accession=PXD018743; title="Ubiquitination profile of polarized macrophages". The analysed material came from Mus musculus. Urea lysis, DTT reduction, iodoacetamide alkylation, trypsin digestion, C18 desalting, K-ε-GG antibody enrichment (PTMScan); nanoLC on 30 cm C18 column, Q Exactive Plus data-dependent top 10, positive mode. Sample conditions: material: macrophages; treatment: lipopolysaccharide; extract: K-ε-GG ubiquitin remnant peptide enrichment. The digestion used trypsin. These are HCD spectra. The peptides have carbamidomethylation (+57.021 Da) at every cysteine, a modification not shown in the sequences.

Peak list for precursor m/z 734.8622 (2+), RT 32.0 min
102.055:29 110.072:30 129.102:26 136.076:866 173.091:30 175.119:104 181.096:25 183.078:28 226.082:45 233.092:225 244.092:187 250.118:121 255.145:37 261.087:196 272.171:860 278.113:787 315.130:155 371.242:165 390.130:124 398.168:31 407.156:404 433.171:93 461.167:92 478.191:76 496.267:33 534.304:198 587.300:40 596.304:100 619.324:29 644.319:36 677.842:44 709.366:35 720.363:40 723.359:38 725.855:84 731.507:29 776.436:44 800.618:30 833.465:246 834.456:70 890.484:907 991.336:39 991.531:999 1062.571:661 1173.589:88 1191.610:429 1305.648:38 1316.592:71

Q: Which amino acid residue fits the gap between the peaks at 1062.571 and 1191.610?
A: The residue matching the gap of 129.039 is glutamate (E), residue mass 129.043.

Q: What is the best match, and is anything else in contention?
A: YNEATGGK[+114.0429]YVPR, probability 0.99

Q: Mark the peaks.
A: y8 991.53 | y7 890.48 | immonium Y 136.08 | y2 272.17 | b2 278.11 | y9 1062.57 | y10 1191.61 | b3 407.16 | y6 833.47 | y4 534.30 | b2-NH3 261.09 | int(NE) 244.09 | y3 371.24 | int(NEA) 315.13 | b3-NH3 390.13 | a2 250.12 | y1 175.12 | y10++ 596.30 | b4-NH3 461.17 | y10-H2O 1173.59 | precursor-H2O++ 725.86 | b4 478.19 | int(NE-H2O) 226.08 | y5 776.44 | y10-H2O++ 587.30 | y11 1305.65 | y2-NH3 255.15 | y11-H2O++ 644.32 | y8++ 496.27 | int(AT) 173.09 | immonium E 102.06

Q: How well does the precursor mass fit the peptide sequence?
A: The computed m/z is 734.8626; the error is therefore -0.5 ppm.